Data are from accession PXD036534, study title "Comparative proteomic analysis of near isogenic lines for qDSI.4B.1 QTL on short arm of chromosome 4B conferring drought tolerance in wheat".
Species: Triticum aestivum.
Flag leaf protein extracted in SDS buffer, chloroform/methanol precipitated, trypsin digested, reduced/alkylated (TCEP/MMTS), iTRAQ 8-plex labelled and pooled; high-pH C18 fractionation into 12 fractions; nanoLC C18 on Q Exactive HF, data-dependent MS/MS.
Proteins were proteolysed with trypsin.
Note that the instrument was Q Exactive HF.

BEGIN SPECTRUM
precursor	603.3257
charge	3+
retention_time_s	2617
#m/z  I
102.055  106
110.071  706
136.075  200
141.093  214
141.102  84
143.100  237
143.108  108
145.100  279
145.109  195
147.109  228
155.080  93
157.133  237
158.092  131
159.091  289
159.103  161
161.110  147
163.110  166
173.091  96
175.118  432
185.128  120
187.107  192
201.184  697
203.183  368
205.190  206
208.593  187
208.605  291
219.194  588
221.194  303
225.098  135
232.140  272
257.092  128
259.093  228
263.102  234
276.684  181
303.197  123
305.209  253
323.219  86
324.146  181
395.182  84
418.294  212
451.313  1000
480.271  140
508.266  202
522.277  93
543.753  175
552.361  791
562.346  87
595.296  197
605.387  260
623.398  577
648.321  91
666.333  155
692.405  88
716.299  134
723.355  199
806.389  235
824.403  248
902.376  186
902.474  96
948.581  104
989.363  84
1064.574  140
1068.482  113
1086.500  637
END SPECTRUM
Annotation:
imm H 110.07
int(AT-H2O) 155.08
a2 157.13
imm W 159.09
int(AT) 173.09
b2 185.13
int(HS) 225.10
int(FD) 263.10
y2++ 276.68
y3-H2O++ 303.20
whole tag 305.21
int(WH) 324.15
int(AWH) 395.18
y1 451.31
a4 480.27
b4 508.27
b10++ 543.75
y2 552.36
b5 595.30
y3-H2O 605.39
y3 623.40
b6-H2O 648.32
b6 666.33
b7 723.36
b8-H2O 806.39
b8 824.40
b10-H2O 1068.48
b10 1086.50
Sequence: LAWHSAGTFDVATK(+304.21)
P(correct): 0.99
PTMs: an iTRAQ 8-plex tag on K14
Precursor error: -1.0 ppm
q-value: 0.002
Observed mass: 1806.955 Da